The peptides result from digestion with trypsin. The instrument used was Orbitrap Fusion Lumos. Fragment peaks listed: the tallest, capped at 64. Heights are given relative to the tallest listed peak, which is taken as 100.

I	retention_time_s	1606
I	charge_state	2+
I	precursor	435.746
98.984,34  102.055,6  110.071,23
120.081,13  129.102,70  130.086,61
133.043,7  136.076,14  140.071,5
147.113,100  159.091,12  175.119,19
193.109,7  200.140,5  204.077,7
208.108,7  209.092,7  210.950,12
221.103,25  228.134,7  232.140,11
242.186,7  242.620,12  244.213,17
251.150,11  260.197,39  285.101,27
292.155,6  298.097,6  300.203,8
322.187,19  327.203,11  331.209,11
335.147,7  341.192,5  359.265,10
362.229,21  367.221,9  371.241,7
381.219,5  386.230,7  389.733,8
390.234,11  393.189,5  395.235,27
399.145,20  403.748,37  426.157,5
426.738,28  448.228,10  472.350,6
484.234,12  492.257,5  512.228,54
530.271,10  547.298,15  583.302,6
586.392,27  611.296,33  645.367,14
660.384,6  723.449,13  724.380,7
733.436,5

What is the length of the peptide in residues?
Number of residues: 7.

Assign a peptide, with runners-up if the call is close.
M[+15.9949]HNIVLK
Estimated confidence: 99%

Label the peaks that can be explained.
[(110.071, "imm H"), (129.102, "y1-18"), (130.086, "y1-17"), (147.113, "y1"), (200.140, "int NI-28"), (221.103, "b2-64"), (228.134, "int NI"), (242.186, "y2-18"), (260.197, "y2"), (285.101, "b2"), (327.203, "int NIV"), (335.147, "b3-64"), (359.265, "y3"), (362.229, "y6^2"), (399.145, "b3"), (403.748, "precursor-64^2"), (426.738, "precursor-18^2"), (448.228, "b4-64"), (472.350, "y4"), (484.234, "a4"), (512.228, "b4"), (547.298, "b5-64"), (583.302, "a5"), (586.392, "y5"), (611.296, "b5"), (660.384, "b6-64"), (723.449, "y6"), (724.380, "b6")]

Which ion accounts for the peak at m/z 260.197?
What appears at m/z 260.197 is y2, namely the last 2 residues (LK), charge 1+.